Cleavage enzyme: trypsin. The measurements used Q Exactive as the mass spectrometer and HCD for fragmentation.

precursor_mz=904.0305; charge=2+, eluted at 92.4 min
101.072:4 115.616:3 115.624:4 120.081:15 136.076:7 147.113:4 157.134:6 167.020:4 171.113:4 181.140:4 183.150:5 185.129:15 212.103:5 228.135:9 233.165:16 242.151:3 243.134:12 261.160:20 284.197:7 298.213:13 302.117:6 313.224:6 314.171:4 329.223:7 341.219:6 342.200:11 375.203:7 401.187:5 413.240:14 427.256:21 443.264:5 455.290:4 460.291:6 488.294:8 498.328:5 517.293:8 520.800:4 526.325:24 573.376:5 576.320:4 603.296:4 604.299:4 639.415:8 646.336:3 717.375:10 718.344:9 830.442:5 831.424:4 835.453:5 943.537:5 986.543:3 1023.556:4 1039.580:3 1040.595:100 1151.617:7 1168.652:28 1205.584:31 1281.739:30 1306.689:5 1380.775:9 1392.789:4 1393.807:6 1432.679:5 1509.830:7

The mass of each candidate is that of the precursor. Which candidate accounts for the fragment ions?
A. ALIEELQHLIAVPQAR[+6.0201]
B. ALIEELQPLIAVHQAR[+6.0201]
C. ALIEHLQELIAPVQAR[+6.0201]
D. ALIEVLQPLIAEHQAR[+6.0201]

Option: D; peptide: ALIEVLQPLIAEHQAR[+6.0201].

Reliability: 99%
Labelled peaks: 101.072 -> imm. Q; 157.134 -> a2; 181.140 -> y1; 185.129 -> b2; 242.151 -> LQ internal; 243.134 -> IE internal; 298.213 -> b3; 314.171 -> IAE internal; 341.219 -> VLQ internal; 342.200 -> IEV internal; 427.256 -> b4; 498.328 -> a5; 517.293 -> y4; 520.800 -> y9^2; 526.325 -> b5; 576.320 -> y10-NH3^2; 639.415 -> b6; 646.336 -> y5; 717.375 -> y6; 943.537 -> y8; 1040.595 -> y9; 1151.617 -> y10-NH3; 1168.652 -> y10; 1281.739 -> y11